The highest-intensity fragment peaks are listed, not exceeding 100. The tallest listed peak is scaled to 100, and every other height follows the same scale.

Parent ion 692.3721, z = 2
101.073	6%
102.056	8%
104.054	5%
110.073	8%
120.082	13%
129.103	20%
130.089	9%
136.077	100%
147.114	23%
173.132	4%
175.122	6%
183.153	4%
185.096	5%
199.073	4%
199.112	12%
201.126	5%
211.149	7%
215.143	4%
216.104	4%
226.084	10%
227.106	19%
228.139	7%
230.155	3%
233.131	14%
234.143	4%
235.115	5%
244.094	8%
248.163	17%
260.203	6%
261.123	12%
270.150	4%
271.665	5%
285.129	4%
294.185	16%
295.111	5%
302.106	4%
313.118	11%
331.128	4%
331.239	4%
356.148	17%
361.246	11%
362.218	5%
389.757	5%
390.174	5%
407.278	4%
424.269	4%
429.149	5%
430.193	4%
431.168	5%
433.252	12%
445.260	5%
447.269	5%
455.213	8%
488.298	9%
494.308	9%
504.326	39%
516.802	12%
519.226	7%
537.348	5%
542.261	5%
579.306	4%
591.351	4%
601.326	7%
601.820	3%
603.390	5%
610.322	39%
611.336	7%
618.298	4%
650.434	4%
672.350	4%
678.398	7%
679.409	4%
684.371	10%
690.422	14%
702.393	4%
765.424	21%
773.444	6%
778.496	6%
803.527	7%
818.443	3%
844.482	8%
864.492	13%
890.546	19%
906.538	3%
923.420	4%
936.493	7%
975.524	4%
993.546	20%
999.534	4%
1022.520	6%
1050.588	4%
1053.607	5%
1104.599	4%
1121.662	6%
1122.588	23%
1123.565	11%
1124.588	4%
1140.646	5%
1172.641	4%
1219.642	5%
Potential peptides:
1. ENSYSISVPIFK [99%]
Modified residues: none | Bond coverage: 8 of 11 | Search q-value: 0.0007 | Organism: Homo sapiens | Residues the ladder does not order: E1-N2, S5-I6, P9-I10
Peak assignments: y1 147.114, y2 294.185, y4 504.326, y5 603.390, y6 690.422, y8 890.546, y9 1053.607, y10 1140.646, b2 244.094, b3 331.128, y1-H2O 129.103, y1-NH3 130.089, b2-H2O 226.084, b3-H2O 313.118, a1 102.056, a2 216.104, imm. F 120.082, imm. Y 136.077

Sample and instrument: Derived from Homo sapiens. Sample conditions: strain: HK-2; material: cells. Protease for the digest: trypsin. Tandem mass spectra were obtained on Q Exactive by means of HCD fragmentation.